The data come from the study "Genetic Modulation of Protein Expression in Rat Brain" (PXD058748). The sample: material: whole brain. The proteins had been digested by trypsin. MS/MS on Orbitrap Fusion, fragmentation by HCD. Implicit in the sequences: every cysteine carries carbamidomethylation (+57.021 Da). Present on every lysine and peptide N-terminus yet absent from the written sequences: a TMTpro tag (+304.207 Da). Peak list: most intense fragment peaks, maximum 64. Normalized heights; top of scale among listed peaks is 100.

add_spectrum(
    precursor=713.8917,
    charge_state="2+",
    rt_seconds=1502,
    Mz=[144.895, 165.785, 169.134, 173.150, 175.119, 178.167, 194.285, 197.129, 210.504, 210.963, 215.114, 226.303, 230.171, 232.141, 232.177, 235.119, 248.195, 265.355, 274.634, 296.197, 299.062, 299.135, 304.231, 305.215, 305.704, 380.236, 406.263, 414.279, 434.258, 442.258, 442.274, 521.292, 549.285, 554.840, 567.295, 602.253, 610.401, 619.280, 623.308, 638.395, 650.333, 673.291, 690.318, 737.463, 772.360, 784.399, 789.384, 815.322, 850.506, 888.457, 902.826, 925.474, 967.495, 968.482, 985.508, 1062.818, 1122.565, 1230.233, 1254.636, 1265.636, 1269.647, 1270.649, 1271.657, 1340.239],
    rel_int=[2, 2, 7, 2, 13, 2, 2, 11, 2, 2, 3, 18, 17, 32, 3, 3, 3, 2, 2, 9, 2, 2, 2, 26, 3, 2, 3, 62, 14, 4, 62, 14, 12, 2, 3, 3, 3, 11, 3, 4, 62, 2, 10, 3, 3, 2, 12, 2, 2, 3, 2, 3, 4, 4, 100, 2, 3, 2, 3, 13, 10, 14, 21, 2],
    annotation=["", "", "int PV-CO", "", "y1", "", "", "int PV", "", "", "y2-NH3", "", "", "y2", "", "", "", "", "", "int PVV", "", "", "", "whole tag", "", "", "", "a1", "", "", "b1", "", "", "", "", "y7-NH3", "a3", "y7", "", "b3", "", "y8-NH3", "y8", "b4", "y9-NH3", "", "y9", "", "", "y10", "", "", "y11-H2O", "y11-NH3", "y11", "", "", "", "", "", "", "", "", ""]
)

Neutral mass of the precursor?
First m/z − 1.00728, then × 2: 1425.769 Da.

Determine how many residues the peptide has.
Residues: 12.

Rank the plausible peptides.
* HPVVAGGSGEGR	firm